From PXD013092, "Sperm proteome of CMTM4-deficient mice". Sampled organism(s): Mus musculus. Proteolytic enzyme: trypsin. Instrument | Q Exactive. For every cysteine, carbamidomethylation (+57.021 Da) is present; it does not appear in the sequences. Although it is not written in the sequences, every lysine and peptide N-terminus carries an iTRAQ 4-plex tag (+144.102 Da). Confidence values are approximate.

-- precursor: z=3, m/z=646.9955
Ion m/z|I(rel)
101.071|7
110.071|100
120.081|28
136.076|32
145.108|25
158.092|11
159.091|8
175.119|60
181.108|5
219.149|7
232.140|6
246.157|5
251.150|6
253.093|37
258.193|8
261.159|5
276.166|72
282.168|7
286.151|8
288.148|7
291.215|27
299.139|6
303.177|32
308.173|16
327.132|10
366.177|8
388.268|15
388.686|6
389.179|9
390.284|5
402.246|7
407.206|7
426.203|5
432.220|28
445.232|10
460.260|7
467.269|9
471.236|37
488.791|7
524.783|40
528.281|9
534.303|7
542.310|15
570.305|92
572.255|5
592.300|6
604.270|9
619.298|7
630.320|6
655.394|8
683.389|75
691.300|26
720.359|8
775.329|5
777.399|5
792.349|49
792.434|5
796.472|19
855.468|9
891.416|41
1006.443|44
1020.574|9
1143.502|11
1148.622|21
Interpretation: YYVLLHDVTSGDEQR (99%)
PTMs: only the fixed ones
Formula: C83[13C]3H131N22[15N]O28
Calculated monoisotopic mass: 1937.9605 Da
Error: +2.2 ppm
Explained intensity: 70%
Bond coverage: 13 of 14
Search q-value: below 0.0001
Source protein: Trafficking protein particle complex 8 (Trappc8, A0A286YCX6)
Location: 192-206
Protein's organism: Mus musculus
Order not shown by the fragments: G11-D12
Matched peaks: 110.071 imm(H), 570.305 b3, 683.389 b4, 175.119 y1, 792.349 y7, 1006.443 y9, 891.416 y8, 524.783 b7²⁺, 471.236 b2, 253.093 int(HD), 303.177 y2, 136.076 imm(Y), 432.220 y3, 691.300 y6, 145.108 cleaved tag, 796.472 b5, 308.173 b1, 542.310 a3, 158.092 y1-NH3, 1143.502 y10, 604.270 y5, 467.269 b6²⁺, 655.394 a4, 286.151 y2-NH3, 366.177 int(LHD), 101.071 imm(Q), 251.150 int(LH), 572.255 y10²⁺, 775.329 y7-NH3